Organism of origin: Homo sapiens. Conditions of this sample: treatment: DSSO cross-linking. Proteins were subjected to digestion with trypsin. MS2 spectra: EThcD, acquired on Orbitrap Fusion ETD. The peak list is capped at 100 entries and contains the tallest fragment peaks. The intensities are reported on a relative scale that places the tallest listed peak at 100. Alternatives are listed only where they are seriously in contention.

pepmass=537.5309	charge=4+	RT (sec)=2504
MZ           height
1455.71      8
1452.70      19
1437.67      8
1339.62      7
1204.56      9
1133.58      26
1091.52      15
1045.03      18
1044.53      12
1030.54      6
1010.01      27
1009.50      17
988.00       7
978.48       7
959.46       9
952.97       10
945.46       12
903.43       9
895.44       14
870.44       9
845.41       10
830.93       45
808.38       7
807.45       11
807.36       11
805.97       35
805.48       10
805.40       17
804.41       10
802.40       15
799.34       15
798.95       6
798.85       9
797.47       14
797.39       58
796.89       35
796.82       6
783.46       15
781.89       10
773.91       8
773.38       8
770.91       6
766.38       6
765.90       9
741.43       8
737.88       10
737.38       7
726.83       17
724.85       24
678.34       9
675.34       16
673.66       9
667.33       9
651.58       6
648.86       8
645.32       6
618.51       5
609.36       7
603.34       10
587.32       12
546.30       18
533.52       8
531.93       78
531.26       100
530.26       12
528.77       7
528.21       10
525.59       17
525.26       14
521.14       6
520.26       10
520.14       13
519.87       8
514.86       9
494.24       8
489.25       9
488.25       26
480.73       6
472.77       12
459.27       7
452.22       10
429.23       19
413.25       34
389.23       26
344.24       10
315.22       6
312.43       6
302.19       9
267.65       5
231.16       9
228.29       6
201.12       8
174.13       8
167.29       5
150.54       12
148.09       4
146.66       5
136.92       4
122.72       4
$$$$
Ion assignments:
603.34	y5
645.32	y16+++
488.25	z4
587.32	z5 +V
1204.56	z10
737.38	z12++ +LR
845.41	z14++ +SE
959.46	z16++ +LD
231.16	c2 +GR
344.24	c3 +L
459.27	c4 +D
546.30	c5 +S
675.34	c6 +E
472.77	c8++ +LR
667.33	c11++ +NM(+15.99)Q
724.85	c12++ +D
830.93	c14++ +LV
895.44	c15++ +E
952.97	c16++ +D
1009.50	c17++ +L
737.88	z12++ 13C
1010.01	c17++ 13C
Rank 1: GRLDSELRNM(+15.99)QDLVEDLK
Assignment confidence: 99%
Explained intensity: 24%; Bond coverage: 13 of 17; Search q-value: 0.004